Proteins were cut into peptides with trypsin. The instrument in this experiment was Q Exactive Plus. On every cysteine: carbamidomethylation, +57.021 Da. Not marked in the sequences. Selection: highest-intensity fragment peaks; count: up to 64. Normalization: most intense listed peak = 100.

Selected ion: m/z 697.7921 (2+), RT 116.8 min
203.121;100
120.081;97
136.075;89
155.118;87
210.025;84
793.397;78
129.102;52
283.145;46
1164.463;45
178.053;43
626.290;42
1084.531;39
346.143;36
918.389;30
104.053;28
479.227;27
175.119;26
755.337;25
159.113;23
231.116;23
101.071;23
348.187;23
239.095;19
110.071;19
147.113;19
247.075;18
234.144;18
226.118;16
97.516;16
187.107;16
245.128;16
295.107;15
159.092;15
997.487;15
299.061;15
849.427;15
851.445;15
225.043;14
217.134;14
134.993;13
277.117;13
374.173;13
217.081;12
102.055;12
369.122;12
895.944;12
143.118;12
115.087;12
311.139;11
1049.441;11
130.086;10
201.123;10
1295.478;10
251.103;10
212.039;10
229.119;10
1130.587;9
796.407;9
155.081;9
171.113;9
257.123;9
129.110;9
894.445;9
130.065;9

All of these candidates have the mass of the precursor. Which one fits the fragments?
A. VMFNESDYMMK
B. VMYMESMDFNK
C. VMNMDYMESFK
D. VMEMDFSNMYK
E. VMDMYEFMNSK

E
Series b and y, matched ions: 3 for A, 3 for B, 3 for C, 3 for D and 11 for E.

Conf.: 0.99
Interpreted peaks: y1 = 147.113; y2 = 234.144; y3 = 348.187; y4 = 479.227; y5 = 626.290; y6 = 755.337; y7 = 918.389; y8 = 1049.441; y9 = 1164.463; b2 = 231.116; b3 = 346.143; y1-18 = 129.102; y1-17 = 130.086; a2 = 203.121; E immonium = 102.055; M immonium = 104.053; F immonium = 120.081; Y immonium = 136.075